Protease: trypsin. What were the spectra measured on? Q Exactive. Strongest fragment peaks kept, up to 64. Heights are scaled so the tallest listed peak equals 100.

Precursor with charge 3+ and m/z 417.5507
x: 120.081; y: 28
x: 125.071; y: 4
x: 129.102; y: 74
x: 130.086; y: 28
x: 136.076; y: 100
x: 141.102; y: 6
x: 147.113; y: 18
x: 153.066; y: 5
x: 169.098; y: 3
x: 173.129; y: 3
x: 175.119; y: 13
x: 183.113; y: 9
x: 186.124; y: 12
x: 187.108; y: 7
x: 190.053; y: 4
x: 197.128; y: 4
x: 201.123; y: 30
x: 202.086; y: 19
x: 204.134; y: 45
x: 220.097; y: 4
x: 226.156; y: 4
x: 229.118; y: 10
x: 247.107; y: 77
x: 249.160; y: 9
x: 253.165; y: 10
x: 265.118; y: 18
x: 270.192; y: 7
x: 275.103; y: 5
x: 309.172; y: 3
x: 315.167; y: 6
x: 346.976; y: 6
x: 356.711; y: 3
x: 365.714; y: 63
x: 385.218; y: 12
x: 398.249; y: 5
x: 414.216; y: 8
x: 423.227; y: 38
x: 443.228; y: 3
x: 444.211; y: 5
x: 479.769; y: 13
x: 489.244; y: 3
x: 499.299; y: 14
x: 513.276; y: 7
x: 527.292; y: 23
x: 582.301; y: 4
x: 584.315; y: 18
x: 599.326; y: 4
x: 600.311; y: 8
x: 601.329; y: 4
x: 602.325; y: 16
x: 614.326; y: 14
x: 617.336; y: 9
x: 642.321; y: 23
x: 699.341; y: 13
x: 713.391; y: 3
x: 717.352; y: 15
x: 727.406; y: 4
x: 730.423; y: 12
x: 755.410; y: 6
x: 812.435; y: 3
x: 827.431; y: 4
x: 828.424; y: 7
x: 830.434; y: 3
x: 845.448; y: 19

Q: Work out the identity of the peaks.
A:
- y1 +K, 147.113
- y2 +G, 204.134
- y5 +RQE, 617.336
- y5++, 309.172
- y6 +L, 730.423
- y6++, 365.714
- y7 +D, 845.448
- y7++, 423.227
- y8++ +I, 479.769
- y1-H2O, 129.102
- y1-NH3, 130.086
- y2-H2O, 186.124
- y2-NH3, 187.108
- y3-H2O, 315.167
- y4-H2O, 443.228
- y4-NH3, 444.211
- y5-H2O, 599.326
- y5-NH3, 600.311
- y6-NH3, 713.391
- y6-H2O++, 356.711
- y7-H2O, 827.431
- y7-NH3, 828.424
- b2-H2O, 275.103
- a2, 265.118
- ID-CO internal, 201.123
- ID internal, 229.118
- LR internal, 270.192
- DLR internal, 385.218
- LRQ internal, 398.249
- DLRQ internal, 513.276
- LRQE internal, 527.292
- Y immonium, 136.076

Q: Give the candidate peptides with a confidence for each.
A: EYIDLRQEGK (0.99)

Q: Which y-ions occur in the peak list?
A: y1, y2, y5, y6, y7 and y8.